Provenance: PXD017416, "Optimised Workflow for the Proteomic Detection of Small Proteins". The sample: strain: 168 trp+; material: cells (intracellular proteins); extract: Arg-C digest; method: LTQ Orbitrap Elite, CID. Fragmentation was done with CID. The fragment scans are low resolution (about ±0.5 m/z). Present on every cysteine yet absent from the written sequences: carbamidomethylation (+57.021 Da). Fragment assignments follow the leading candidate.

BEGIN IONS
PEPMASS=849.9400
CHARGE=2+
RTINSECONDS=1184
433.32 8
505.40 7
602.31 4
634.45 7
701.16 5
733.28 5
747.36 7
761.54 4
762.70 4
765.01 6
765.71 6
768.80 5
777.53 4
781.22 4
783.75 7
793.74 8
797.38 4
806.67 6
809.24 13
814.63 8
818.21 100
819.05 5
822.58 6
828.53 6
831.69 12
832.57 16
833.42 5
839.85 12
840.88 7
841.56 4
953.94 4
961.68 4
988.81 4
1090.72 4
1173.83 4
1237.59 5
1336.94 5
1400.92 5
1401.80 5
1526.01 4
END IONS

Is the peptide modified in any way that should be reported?
Yes, it bears oxidation on M5.

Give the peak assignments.
ion	m/z
y4	505.40
y5	634.45
y6	747.36
y8	961.68
y9	1090.72
y10	1237.59
y11	1400.92
y11^2+	701.16
y12^2+	765.01
y13^2+	793.74
y7-NH3	831.69
y11 iso1	1401.80

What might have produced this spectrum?
IGKYM(+15.99)ELTIEKSDR (99%)